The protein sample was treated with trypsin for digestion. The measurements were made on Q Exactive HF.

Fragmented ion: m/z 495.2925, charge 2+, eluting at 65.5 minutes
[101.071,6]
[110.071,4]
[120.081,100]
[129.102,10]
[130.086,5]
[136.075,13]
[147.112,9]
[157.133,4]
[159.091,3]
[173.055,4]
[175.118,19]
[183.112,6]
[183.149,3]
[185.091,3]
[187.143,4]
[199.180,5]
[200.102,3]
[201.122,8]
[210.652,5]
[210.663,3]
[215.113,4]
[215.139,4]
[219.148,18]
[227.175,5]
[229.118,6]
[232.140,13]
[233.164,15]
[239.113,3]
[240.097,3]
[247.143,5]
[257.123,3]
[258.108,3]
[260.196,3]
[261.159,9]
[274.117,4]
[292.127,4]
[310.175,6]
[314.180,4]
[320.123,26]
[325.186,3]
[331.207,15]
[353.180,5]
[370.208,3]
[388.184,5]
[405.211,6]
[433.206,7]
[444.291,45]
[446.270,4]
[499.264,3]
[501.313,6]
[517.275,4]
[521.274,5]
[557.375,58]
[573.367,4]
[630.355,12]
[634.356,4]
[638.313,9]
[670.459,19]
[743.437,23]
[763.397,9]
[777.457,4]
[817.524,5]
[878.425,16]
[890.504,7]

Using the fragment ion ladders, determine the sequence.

Since the precursor at m/z 495.2925 has charge 2+, its neutral mass is 988.570 Da.

We read the y series from the C-terminus, starting from water plus a proton (19.018):
y1 175.118: +156.100 = R
y2 232.140: +57.022 = G
y3 331.207: +99.067 = V
y4 444.291: +113.084 = L/I
y5 557.375: +113.084 = L/I
y6 670.459: +113.084 = L/I
y7 817.524: +147.065 = F
Delta (MH+ - last y): 172.05 = maybe D + G; order not shown

From a start of one proton (1.007), the b ions read from the N-terminal end:
b2 173.055: +172.048 = maybe D + G; order not shown
b3 320.123: +147.068 = F
b4 433.206: +113.083 = L/I

What the steps support is (172.048 Da)FLLLVGR; they leave the rest open. L = Leu or Ile.

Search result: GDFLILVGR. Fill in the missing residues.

172.048: GD, 172.048 by calculation
The peptide's calculated mass is 988.571 Da.

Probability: 99%
Annotated peaks:
- 175.12: y1
- 232.14: y2
- 331.21: y3
- 444.29: y4
- 557.38: y5
- 670.46: y6
- 817.52: y7
- 173.06: b2
- 320.12: b3
- 433.21: b4
- 215.11: y2-NH3
- 314.18: y3-NH3
- 292.13: a3
- 405.21: a4
- 199.18: int(LI-CO)
- 227.18: int(LI)
- 233.16: int(FL-CO)
- 261.16: int(FL)
- 120.08: immonium F